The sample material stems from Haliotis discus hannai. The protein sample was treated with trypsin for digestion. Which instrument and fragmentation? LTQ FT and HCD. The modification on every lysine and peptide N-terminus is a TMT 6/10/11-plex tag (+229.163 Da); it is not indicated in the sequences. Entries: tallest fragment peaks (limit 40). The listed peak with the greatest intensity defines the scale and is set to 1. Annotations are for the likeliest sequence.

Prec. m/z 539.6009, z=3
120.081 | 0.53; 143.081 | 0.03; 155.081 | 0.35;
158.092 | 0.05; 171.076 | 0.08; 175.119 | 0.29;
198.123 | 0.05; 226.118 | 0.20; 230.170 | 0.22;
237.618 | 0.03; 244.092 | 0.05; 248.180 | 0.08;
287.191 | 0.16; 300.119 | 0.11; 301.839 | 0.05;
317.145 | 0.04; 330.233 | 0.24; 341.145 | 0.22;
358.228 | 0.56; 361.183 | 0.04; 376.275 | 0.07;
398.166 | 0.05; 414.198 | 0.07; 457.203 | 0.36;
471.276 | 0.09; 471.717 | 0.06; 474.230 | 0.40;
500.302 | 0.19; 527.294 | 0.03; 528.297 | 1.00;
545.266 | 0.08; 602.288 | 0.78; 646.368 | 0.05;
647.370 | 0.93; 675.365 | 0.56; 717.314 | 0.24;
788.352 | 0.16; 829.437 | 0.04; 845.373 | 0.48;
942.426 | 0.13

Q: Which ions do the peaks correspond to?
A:
ion	m/z
y1 +R	175.119
y3 +GE	361.183
y4 +P[Oxidation]	474.230
y4++	237.618
y5 +A	545.266
y6 +G	602.288
y7 +D	717.314
y8 +A	788.352
y9 +G	845.373
y10 +P	942.426
y10++	471.717
b1 +G	287.191
b2 +A	358.228
b3 +P[Oxidation]	471.276
b4 +G	528.297
b5 +F	675.365
b7 +PG	829.437
y1-NH3	158.092
y4-NH3	457.203
a2	330.233
a4	500.302
a5	647.370
int. P[Oxidation]G-CO	143.081
int. PG	155.081
int. P[Oxidation]G	171.076
int. PGA	226.118
int. GAD	244.092
int. P[Oxidation]GE	300.119
int. PGAD	341.145
int. PGADG	398.166
imm(F)	120.081
whole tag	230.170

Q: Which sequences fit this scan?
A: GAP[Oxidation]GFPGADGAP[Oxidation]GER
Match confidence: 0.90

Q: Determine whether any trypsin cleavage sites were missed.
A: Zero.

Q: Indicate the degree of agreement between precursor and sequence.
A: The error is +0.9 ppm, given a calculated m/z of 539.6004.

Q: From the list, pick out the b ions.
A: b1, b2, b3, b4, b5 and b7.